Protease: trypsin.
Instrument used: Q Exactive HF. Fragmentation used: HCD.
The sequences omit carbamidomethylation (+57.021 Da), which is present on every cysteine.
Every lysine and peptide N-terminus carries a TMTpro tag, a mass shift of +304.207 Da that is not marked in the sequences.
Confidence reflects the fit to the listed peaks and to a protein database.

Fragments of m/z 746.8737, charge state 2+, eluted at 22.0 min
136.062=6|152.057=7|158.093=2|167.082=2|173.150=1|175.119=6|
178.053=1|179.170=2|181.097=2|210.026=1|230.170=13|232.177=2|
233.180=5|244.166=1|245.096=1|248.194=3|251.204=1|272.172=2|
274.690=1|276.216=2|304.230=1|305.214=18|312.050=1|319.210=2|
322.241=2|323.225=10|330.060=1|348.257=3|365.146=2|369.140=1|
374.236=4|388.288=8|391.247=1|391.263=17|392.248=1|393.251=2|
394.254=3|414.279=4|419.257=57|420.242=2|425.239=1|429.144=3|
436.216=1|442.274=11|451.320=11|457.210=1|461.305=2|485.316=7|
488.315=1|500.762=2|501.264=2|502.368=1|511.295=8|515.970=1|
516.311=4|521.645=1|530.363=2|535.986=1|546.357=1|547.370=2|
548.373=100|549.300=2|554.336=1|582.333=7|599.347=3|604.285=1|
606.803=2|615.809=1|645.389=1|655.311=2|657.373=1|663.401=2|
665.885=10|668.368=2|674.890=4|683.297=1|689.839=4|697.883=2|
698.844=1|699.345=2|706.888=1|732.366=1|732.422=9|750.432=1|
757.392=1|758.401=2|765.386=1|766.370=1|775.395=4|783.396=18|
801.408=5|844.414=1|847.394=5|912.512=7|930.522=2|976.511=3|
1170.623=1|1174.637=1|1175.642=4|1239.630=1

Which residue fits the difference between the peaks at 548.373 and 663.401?
Measured gap 115.028 versus residue mass 115.027: a match to aspartate (D).

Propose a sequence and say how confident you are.
NPM[Oxidation]S[Phospho]DPK
ID confidence: high, 99%
Other contenders: n/a

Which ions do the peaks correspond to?
245.096 [int. PM[Oxidation]], 305.214 [tag ion], 391.263 [a(1)], 419.257 [b(1)], 451.320 [y(1)], 488.315 [a(2)], 516.311 [b(2)], 530.363 [y(2)-H2O], 548.373 [y(2)], 599.347 [b(3)-CH4SO], 645.389 [y(3)-H2O], 663.401 [y(3)], 697.883 [precursor-H3PO4²⁺], 732.366 [b(4)-H3PO4], 732.422 [y(4)-H3PO4], 847.394 [b(5)-H3PO4], 976.511 [y(6)-H3PO4]